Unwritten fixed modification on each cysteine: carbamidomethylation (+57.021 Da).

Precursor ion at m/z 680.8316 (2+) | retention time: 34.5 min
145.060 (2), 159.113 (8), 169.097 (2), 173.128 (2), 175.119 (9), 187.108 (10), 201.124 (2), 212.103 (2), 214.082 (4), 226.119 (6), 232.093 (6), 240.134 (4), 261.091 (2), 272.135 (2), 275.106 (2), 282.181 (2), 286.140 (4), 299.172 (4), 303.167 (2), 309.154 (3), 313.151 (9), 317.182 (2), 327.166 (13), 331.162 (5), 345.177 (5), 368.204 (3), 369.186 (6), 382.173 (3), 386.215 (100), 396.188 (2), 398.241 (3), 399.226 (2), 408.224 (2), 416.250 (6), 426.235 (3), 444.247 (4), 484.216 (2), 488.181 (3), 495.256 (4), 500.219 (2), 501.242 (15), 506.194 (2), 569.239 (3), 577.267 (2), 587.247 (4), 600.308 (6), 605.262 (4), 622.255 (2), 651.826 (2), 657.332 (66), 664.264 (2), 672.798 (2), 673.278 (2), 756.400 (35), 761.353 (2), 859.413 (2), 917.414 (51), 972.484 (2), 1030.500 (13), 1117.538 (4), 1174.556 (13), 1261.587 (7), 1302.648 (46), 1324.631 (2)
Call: VSGSLCVGVDPNR selected as M+1 (60%); else VSGSLCVGVDPN(deam)R (30%)
The 1 Da shift has two readings: isotope or deamidation.
Protein's organism: Homo sapiens
Interpreted peaks (best match):
175.119 → y1+
386.215 → y3+
501.242 → y4+
600.308 → y5+
657.332 → y6+
756.400 → y7+
187.108 → b2+
331.162 → b4+
444.247 → b5+
272.135 → y2-NH3+
368.204 → y3-H2O+
369.186 → y3-NH3+
484.216 → y4-NH3+
169.097 → b2-H2O+
226.119 → b3-H2O+
313.151 → b4-H2O+
426.235 → b5-H2O+
159.113 → a2+
303.167 → a4+
416.250 → a5+
145.060 → internal-SG
173.128 → internal-SL-CO
201.124 → internal-SL
212.103 → internal-PN
214.082 → internal-SGS-H2O
232.093 → internal-SGS
345.177 → internal-SGSL

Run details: Sample: Homo sapiens. Proteolytic enzyme: trypsin. Fragmentation by HCD.